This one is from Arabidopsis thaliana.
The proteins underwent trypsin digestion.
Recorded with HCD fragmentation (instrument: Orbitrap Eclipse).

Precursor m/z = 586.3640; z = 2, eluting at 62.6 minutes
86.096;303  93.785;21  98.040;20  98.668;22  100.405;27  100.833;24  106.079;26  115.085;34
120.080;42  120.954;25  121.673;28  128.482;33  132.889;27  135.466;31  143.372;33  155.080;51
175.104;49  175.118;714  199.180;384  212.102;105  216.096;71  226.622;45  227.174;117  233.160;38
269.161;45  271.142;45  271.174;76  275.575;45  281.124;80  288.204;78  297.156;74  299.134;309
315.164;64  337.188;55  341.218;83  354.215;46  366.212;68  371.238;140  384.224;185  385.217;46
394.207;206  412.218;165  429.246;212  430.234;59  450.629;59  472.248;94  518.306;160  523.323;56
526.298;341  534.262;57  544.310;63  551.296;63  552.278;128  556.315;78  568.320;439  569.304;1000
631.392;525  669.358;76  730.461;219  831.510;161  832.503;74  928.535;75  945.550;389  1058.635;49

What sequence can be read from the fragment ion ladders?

The neutral mass of the precursor (m/z 586.3640, 2+) is 1170.713 Da.

y series from the C-terminal end, starting value H2O + H+ (19.018):
y1 175.118: +156.100 = R
y3 371.238: +196.120 = possibly P + V (order not shown)
y4 518.306: +147.068 = F
y5 631.392: +113.086 = L/I
y6 730.461: +99.069 = V
y7 831.510: +101.049 = T
y8 945.550: +114.040 = N
y9 1058.635: +113.085 = L/I
From: last y ion; to: whole peptide (MH+); difference: 113.09 = L/I

Reading from the N-terminal end, the b series starts at a proton (1.007):
b2 227.174: +226.167 = maybe L/I + L/I
b3 341.218: +114.044 = N

The steps fix LLNTVLF[196.120 Da]R, where a mass stands for residues that they leave open. L = Leu or Ile.

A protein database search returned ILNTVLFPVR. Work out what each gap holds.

Gap 196.120 -> PV (196.121)
The whole peptide comes to 1170.712 Da, against 1170.713 measured.

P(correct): 0.99
Fragment ions:
Imm-L/I 86.096
Imm-F 120.080
y1 175.118
a2 199.180
internal-NT 216.096
b2 227.174
internal-NTV-H2O 297.156
internal-NTV 315.164
b3 341.218
y3-NH3 354.215
y3 371.238
y4 518.306
b5-H2O 523.323
y5 631.392
y6 730.461
y7 831.510
y8-NH3 928.535
y8 945.550
y9 1058.635